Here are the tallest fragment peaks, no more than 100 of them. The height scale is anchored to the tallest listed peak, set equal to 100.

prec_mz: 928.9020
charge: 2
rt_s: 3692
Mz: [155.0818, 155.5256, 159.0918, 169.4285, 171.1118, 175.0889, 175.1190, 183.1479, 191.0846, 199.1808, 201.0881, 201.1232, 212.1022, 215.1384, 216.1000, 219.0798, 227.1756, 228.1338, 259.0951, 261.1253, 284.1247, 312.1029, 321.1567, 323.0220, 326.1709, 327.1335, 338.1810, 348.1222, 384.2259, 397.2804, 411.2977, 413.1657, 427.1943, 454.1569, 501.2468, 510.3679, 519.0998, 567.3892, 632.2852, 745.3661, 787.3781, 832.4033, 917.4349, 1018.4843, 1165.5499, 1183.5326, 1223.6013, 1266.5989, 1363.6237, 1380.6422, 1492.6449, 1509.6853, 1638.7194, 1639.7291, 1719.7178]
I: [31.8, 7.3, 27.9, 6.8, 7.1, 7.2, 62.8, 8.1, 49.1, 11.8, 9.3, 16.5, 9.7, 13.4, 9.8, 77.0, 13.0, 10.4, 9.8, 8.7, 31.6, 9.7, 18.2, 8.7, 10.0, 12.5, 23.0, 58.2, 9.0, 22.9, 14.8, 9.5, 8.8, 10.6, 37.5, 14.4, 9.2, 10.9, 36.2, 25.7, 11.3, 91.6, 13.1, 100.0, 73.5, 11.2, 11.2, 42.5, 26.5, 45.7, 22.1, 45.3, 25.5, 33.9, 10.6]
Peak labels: 175.12 y1 +R | 338.18 y2 +Y | 501.25 y3 +Y | 632.29 y4 +M | 745.37 y5 +L | 832.40 y6 +S | 1018.48 y7 +W | 1165.55 y8 +F | 1266.60 y9 +T | 1380.64 y10 +N | 1509.69 y11 +E | 1638.72 y12 +E | 219.08 b2 +M[Oxidation]A | 348.12 b3 +E | 321.16 y2-NH3 | 1363.62 y10-NH3 | 1492.64 y11-NH3 | 155.08 b2-CH4SO | 284.12 b3-CH4SO | 413.17 b4-CH4SO | 191.08 a2 | 201.09 int. AE | 201.12 int. SL | 216.10 int. NT | 259.10 int. EE | 327.13 int. YY | 159.09 immonium W | 1639.73 y12+i
Peptide matches:
* M[Oxidation]AEENTFWSLMYYR (secure)
Mods: oxidation on M1 | Monoisotopic mass: 1855.7909 Da | Precursor mass error: -0.8 ppm | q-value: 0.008 | Order not fixed by the main ion series: M1-A2

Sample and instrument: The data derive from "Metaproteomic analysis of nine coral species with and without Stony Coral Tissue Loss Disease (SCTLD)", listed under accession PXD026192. The proteins underwent trypsin digestion. For these measurements the instrument was Orbitrap Fusion Lumos.